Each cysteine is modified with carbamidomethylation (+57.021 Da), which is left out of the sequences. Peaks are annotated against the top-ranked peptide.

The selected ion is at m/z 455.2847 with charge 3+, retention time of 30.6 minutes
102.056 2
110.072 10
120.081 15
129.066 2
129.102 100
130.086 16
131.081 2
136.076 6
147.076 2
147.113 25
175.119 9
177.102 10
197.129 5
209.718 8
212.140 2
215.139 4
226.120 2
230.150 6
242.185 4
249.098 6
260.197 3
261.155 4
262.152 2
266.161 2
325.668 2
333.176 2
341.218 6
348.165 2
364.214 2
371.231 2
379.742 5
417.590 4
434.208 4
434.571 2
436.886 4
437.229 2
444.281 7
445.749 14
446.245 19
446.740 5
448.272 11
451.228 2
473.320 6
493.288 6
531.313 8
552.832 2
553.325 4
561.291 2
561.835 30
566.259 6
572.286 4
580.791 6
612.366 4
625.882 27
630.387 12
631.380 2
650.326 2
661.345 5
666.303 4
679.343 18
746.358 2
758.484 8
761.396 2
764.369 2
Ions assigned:
m/z 110.072: imm. H
m/z 129.102: y1-H2O
m/z 130.086: y1-NH3
m/z 147.113: y1
m/z 242.185: b2
m/z 260.197: y2
m/z 266.161: y5++
m/z 371.231: y7-NH3++
m/z 379.742: y7++
m/z 417.590: y11+++
m/z 444.281: y4
m/z 448.272: y8++
m/z 493.288: KNLH internal
m/z 531.313: y5
m/z 552.832: b10++
m/z 553.325: y10-NH3++
m/z 561.835: y10++
m/z 612.366: y6-H2O
m/z 625.882: y11++
m/z 630.387: y6
m/z 758.484: y7
Top candidate: LKNLHKVSPSLK - 99%
PTMs: none
Formula: C62H110N18O16
Precursor error: -1.8 ppm
Explained intensity: 57%
Backbone bonds with an ion: 9 of 11
Species: Homo sapiens
Observed mass: 1362.832 Da
Residues the ladder does not order: N3-L4, P9-S10

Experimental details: The sample is from Homo sapiens. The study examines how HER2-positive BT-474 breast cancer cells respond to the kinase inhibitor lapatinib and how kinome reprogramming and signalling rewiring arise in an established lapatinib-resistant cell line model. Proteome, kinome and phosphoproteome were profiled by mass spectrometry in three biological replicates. The sample: material: cultured breast cancer cells. The proteins underwent trypsin digestion. Fragmentation method: HCD.